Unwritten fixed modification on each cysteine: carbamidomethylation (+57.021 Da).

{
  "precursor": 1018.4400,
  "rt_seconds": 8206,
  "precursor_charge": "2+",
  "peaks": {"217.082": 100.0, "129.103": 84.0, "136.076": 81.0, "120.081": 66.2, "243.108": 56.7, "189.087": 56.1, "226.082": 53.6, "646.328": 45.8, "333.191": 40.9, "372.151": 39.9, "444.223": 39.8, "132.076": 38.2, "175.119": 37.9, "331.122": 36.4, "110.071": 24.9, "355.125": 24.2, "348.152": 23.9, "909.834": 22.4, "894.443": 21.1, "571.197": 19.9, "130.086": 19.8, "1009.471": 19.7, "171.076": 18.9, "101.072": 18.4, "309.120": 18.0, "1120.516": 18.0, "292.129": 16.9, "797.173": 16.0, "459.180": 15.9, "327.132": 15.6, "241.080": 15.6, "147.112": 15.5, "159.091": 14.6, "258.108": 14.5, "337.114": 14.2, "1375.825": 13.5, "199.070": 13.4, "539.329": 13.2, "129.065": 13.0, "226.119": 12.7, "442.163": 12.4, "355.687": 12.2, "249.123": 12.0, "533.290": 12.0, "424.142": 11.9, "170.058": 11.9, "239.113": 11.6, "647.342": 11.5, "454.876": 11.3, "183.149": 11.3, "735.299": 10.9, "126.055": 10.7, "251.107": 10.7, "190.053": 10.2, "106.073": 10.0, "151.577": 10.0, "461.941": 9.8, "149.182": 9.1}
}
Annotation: 147.112 -> y1, 333.191 -> y2, 646.328 -> y5, 894.443 -> y7, 1009.471 -> y8, 217.082 -> b2, 331.122 -> b3, 459.180 -> b4, 735.299 -> b6, 129.103 -> y1-H2O, 130.086 -> y1-NH3, 444.223 -> y3-NH3, 199.070 -> b2-H2O, 571.197 -> b5-NH3, 189.087 -> a2, 243.108 -> internal NQ, 249.123 -> internal TF, 258.108 -> internal QE, 372.151 -> internal ENQ, 101.072 -> imm(Q), 120.081 -> imm(F), 136.076 -> imm(Y), 159.091 -> imm(W)
Best candidate: SENQEFYQ(deam)DTFGQQWK - 0.50; or SENQEFYQDTFGQQWK as its M+1 isotope - 0.45
The 1 Da shift has two readings: isotope or deamidation.
Source protein: Heterogeneous nuclear ribonucleoprotein Q (SYNCRIP, O60506) | Residues: 608-623 | Precursor neutral mass: 2034.865 Da

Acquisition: Origin (species): Homo sapiens. Sample details: material: fibroblast cells; treatment: interleukin 1-beta; extract: nuclear protein fraction; method: data-dependent LC-MS/MS, Q Exactive, label-free. For digestion, trypsin was used. Fragmentation | HCD.